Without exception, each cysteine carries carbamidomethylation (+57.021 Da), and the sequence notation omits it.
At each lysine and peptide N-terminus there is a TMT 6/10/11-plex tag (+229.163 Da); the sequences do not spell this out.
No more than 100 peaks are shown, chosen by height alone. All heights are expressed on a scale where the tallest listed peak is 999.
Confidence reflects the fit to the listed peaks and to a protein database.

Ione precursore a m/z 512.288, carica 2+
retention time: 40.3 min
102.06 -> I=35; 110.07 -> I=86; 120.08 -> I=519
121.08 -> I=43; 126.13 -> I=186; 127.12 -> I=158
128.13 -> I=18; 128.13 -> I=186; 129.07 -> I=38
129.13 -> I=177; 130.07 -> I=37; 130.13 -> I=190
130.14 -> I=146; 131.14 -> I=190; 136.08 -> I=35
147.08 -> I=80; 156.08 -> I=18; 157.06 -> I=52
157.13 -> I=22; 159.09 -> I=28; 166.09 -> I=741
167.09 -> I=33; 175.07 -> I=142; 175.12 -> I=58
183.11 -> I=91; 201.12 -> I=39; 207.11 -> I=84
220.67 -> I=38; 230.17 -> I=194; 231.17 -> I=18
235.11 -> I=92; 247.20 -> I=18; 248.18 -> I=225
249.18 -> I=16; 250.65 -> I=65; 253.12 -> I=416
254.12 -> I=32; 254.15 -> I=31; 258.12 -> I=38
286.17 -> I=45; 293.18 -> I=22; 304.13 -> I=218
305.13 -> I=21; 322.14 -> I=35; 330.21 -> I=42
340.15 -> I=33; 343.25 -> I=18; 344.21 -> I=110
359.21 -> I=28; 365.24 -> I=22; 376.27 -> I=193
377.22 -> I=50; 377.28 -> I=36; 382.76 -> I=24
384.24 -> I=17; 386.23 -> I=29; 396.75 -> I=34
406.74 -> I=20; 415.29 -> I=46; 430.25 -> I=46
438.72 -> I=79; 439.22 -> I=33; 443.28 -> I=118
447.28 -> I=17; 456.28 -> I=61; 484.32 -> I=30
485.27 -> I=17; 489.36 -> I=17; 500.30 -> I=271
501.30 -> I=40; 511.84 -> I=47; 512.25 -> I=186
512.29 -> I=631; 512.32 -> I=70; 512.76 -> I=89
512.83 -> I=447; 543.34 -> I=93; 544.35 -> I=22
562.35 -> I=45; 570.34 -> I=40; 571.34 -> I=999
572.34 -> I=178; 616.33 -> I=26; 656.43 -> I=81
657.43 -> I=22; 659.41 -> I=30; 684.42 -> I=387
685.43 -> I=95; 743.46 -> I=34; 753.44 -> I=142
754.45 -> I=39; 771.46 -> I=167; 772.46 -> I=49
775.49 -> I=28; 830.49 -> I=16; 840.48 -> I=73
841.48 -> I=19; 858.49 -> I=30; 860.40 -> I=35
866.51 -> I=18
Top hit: NVGALSSF
Confidence: 0.99
Modified residues: only the fixed ones; Matched intensity: 65%; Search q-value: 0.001; Protein's organism: Oceanidesulfovibrio marinus; Measured neutral mass: 1022.561 Da
Peak identities: [(120.08, "Imm-F"), (121.08, "Imm-F isotope"), (126.13, "tag reporter"), (127.12, "tag reporter"), (128.13, "tag reporter"), (128.13, "tag reporter"), (129.07, "internal-GA"), (129.13, "tag reporter"), (130.13, "tag reporter"), (130.14, "tag reporter"), (131.14, "tag reporter"), (147.08, "internal-SS-CO"), (157.06, "internal-SS-H2O"), (166.09, "y1"), (167.09, "y1 isotope"), (175.07, "internal-SS"), (183.11, "internal-LS-H2O"), (201.12, "internal-LS"), (230.17, "tag ion"), (231.17, "tag ion isotope"), (235.11, "y2-H2O"), (253.12, "y2"), (254.12, "y2 isotope"), (322.14, "y3-H2O"), (340.15, "y3"), (344.21, "b1"), (415.29, "a2"), (443.28, "b2"), (500.30, "b3"), (501.30, "b3 isotope"), (543.34, "a4"), (544.35, "a4 isotope"), (571.34, "b4"), (572.34, "b4 isotope"), (656.43, "a5"), (657.43, "a5 isotope"), (684.42, "b5"), (685.43, "b5 isotope"), (743.46, "a6"), (753.44, "b6-H2O"), (754.45, "b6-H2O isotope"), (771.46, "b6"), (772.46, "b6 isotope"), (830.49, "a7"), (840.48, "b7-H2O"), (841.48, "b7-H2O isotope"), (858.49, "b7")]

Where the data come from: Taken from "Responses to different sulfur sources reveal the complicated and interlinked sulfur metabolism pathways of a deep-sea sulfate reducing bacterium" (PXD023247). The sample was taken from Oceanidesulfovibrio marinus. Proteins were digested with trypsin. Recorded with HCD fragmentation (instrument: Q Exactive Plus).